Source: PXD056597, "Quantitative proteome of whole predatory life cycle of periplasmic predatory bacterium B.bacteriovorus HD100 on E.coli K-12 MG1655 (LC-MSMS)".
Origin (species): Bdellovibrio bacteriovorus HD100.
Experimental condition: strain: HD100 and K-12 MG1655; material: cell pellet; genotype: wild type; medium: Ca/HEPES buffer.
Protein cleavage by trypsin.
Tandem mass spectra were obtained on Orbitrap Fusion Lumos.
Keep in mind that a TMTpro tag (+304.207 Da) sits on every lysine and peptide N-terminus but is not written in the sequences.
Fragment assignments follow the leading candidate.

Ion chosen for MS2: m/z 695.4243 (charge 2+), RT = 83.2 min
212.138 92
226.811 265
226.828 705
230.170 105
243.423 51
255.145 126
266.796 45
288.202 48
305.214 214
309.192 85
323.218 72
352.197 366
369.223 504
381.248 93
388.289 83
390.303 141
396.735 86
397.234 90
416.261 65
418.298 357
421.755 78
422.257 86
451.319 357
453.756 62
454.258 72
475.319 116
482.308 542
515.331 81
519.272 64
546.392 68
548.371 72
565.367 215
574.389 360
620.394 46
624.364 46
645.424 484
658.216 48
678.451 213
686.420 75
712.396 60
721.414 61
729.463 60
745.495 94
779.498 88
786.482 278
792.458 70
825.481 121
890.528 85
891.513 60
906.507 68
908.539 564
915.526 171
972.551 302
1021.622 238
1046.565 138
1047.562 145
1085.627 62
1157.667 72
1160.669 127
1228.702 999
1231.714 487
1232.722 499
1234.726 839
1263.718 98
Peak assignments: 369.223 y3, 482.308 y4, 712.396 y6, 825.481 y7, 972.551 y8, 418.298 b1, 565.367 b2, 678.451 b3, 779.498 b4, 908.539 b5, 1021.622 b6, 255.145 y2-NH3, 352.197 y3-NH3, 890.528 b5-H2O, 390.303 a1, 686.420 p-H2O++, 305.214 tag ion
Rank 1: LFLTEIPPR
Match confidence: 0.99
Runners-up: none
Elemental formula: C60[13C]7H109N13[15N]2O16; Monoisotopic mass: 1388.8352 Da; Explained intensity: 34%; Protein's organism: Bdellovibrio bacteriovorus; Residues the ladder does not order: P7-R9